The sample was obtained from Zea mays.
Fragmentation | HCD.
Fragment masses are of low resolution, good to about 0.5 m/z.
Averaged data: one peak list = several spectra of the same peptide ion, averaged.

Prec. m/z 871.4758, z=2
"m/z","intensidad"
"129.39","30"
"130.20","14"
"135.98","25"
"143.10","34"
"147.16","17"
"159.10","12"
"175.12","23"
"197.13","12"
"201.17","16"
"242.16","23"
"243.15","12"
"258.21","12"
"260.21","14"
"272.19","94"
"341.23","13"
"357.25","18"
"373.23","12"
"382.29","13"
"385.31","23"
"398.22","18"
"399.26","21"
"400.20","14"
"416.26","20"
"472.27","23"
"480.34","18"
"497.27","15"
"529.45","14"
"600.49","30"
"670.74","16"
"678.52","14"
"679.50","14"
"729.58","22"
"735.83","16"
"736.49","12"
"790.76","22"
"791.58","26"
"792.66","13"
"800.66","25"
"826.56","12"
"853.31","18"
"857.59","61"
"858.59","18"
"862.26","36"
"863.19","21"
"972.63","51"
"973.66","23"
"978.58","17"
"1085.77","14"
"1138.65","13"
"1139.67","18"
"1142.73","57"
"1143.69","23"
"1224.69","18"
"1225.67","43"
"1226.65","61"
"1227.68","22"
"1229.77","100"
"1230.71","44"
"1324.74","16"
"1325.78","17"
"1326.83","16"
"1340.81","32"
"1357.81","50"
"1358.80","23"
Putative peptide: AAEIQSGIDGAEALIRK
Conf.: near certain
Alternatives: none close
Monoisotopic mass: 1740.9370 Da | Bonds covered: 13 of 16 | Order not shown by the fragments: G10-A11, I15-R16
Annotated peaks:
y_1	147.16
y_3	416.26
y_4	529.45
y_5	600.49
y_6	729.58
y_8	857.59
y_9	972.63
y_10	1085.77
y_11	1142.73
y_12	1229.77
y_13	1357.81
y_13^2	679.50
b_2	143.10
b_3	272.19
b_4	385.31
y_13-17	1340.81
a_4	357.25
y_7 or y_15^2	800.66
prec-18^2	862.26
y_8 isotope	858.59
y_9 isotope	973.66
y_11 isotope	1143.69
y_12 isotope	1230.71
y_13 isotope	1358.80